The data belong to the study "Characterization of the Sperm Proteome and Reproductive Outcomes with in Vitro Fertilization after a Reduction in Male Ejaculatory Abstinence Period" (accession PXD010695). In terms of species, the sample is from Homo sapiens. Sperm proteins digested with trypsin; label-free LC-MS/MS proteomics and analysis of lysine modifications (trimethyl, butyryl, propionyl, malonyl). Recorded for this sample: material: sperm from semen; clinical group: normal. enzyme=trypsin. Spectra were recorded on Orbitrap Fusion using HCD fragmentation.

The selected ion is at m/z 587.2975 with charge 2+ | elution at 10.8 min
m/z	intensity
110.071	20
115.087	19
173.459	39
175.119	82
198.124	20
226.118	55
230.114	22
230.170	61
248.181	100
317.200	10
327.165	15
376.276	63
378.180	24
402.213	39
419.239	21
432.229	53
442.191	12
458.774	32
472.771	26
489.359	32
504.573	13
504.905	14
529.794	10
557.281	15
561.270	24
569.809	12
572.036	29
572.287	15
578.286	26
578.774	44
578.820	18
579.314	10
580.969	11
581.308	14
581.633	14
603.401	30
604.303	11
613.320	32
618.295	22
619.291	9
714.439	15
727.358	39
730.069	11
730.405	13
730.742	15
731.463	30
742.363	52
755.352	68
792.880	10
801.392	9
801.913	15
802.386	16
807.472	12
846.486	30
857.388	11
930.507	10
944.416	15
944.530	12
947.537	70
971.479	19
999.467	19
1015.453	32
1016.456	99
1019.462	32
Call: (+229.16)-SDEGHPFR
Confidence in the match: very high
Modified residues: a TMT 6/10/11-plex tag on the N-terminus
Molecular formula: C48[13C]4H77N14[15N]O16
Calculated monoisotopic mass: 1172.5777 Da
Error: +2.3 ppm
Bonds covered: 6 of 7
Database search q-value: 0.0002
Protein match: Reticulon-4 (RTN4, Q9NQC3)
Taxon: Homo sapiens
Order taken from the database: P6-F7
Peak assignments:
110.071 imm H
175.119 y1
230.170 tag ion
317.200 b1
378.180 b5^2+
402.213 y3-NH3
419.239 y3
432.229 b2
561.270 b3
578.286 precursor-H2O^2+
613.320 y5
618.295 b4
727.358 a5
742.363 y6
755.352 b5
857.388 y7
971.479 a7
999.467 b7